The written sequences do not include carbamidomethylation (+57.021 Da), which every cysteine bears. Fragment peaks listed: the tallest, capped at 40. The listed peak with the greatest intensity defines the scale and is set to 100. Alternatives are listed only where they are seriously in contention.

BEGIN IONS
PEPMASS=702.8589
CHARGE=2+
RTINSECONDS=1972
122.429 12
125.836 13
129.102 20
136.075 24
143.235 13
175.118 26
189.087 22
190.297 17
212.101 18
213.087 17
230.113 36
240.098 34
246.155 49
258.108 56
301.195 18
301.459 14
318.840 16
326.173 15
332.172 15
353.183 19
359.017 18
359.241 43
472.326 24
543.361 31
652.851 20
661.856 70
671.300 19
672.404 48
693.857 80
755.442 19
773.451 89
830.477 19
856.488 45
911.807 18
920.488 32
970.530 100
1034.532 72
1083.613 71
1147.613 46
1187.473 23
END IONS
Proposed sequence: QEINM[Oxidation]TEALIAR (99%)
Elemental formula: C58H101N17O21S
Precursor error: -3.3 ppm
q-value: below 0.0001
Protein: NADH dehydrogenase subunit E (nuoE, A5FKI6)
Protein positions: 8-19
Observed mass: 1403.703 Da
Ion assignments: 175.118 [y1], 230.113 [a2], 240.098 [b2-H2O], 246.155 [y2], 258.108 [b2], 353.183 [b3-H2O], 359.241 [y3], 472.326 [y4], 543.361 [y5], 672.404 [y6], 693.857 [prec-H2O^2+], 755.442 [y7-H2O], 773.451 [y7], 856.488 [y8-CH4SO], 920.488 [y8], 970.530 [y9-CH4SO], 1034.532 [y9], 1083.613 [y10-CH4SO], 1147.613 [y10]

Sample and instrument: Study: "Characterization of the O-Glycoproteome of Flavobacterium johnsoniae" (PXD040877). The material is from Flavobacterium johnsoniae UW101. The sample: strain: UW101; extract: SDS-PAGE gel bands, trypsin digest. The peptides result from digestion with trypsin. Acquired on Orbitrap Fusion Lumos.